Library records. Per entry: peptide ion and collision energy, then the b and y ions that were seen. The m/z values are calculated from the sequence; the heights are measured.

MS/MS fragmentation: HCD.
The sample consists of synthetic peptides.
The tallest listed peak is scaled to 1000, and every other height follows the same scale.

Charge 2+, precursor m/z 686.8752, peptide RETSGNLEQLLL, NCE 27
1128.564(1000) b10 / 1015.480(451) b9 / 887.422(195) b8 /
758.379(201) b7 / 564.786(435) b10^2 / 508.244(669) b9^2 /
444.215(199) b8^2 / 245.186(532) y2 / 132.102(320) y1

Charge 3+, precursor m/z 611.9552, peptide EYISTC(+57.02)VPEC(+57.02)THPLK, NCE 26
1240.581(21) y10 / 1080.551(69) y9 / 981.482(1000) y8 /
884.429(40) y7 / 853.376(12) b7 / 771.376(128) y13^2 /
755.387(60) y6 / 714.834(421) y12^2 / 671.318(144) y11^2 /
620.794(127) y10^2 / 595.356(12) y5 / 594.277(29) b5 /
540.779(65) y9^2 / 494.309(24) y4 / 491.245(516) y8^2 /
406.197(12) b3 / 378.197(6) y6^2 / 357.250(113) y3 /
293.113(158) b2 / 260.197(6) y2 / 147.113(53) y1

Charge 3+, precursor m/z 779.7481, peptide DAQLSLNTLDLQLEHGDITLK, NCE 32
1709.907(19) y15 / 1595.864(53) y14 / 1494.816(95) y13 /
1381.732(288) y12 / 1266.705(209) y11 / 1153.621(205) y10 /
1025.563(323) y9 / 1012.057(208) y18^2 / 956.505(244) b9 /
955.515(493) y17^2 / 912.479(466) y8 / 911.999(223) y16^2 /
855.457(313) y15^2 / 846.434(60) b15^2 / 798.436(212) y14^2 /
783.436(354) y7 / 747.912(156) y13^2 / 691.370(118) y12^2 /
646.377(236) y6 / 633.856(122) y11^2 / 628.330(19) b6 /
589.356(45) y5 / 577.314(27) y10^2 / 515.246(76) b5 /
513.285(34) y9^2 / 474.329(169) y4 / 456.743(14) y8^2 /
428.214(194) b4 / 392.222(29) y7^2 / 361.245(196) y3 /
315.130(1000) b3 / 260.197(162) y2 / 187.071(577) b2 /
147.113(201) y1

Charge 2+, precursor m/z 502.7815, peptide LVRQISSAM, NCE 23
891.472(47) y8 / 855.505(1000) b8 / 792.403(191) y7 /
784.468(580) b7 / 697.436(320) b6 / 610.404(291) b5 /
395.159(138) y4 / 392.737(147) b7^2 / 349.221(28) b6^2 /
308.127(126) y3 / 221.095(445) y2 / 213.160(60) b2 /
150.058(867) y1

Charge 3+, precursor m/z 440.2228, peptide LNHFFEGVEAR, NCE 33
954.468(47) y8 / 845.394(83) b7 / 807.400(46) y7 /
788.373(24) b6 / 660.331(178) y6 / 659.330(84) b5 /
603.289(13) y10^2 / 537.256(11) b9^2 / 531.289(746) y5 /
512.262(189) b4 / 474.267(178) y4 / 423.201(10) b7^2 /
404.203(14) y7^2 / 394.690(9) b6^2 / 375.199(1000) y3 /
365.193(341) b3 / 266.148(7) y5^2 / 256.634(5) b4^2 /
246.156(423) y2 / 237.637(31) y4^2 / 228.134(19) b2 /
175.119(374) y1

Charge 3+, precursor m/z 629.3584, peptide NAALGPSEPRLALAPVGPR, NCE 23
886.513(4) y18^2 / 850.994(377) y17^2 / 815.475(581) y16^2 /
758.933(1000) y15^2 / 740.357(8) b8 / 730.423(341) y14^2 /
681.896(9) y13^2 / 638.380(10) y12^2 / 573.859(48) y11^2 /
525.314(17) y5 / 427.230(48) b5 / 370.208(115) b4 /
263.161(4) y5^2 / 257.124(281) b3 / 186.087(221) b2

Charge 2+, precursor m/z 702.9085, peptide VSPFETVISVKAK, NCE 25
1258.704(4) b12 / 1218.709(52) y11 / 1121.656(24) y10 /
974.588(62) y9 / 873.472(10) b8 / 845.545(72) y8 /
760.388(9) b7 / 744.498(33) y7 / 661.319(7) b6 /
653.374(175) y12^2 / 645.429(63) y6 / 609.858(1000) y11^2 /
561.332(6) y10^2 / 560.271(16) b5 / 532.345(33) y5 /
445.313(7) y4 / 431.229(4) b4 / 346.245(18) y3 /
284.160(3) b3 / 218.150(19) y2 / 187.108(38) b2 /
147.113(16) y1

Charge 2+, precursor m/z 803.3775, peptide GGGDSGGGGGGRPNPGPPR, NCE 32
1237.530(53) b16 / 1083.456(98) b14 / 872.361(73) b12 /
746.356(27) y17^2 / 734.394(182) y7 / 660.332(1000) y15^2 /
619.269(29) b16^2 / 616.816(36) y14^2 / 588.305(22) y13^2 /
523.299(131) y5 / 369.224(40) y3 / 175.119(28) y1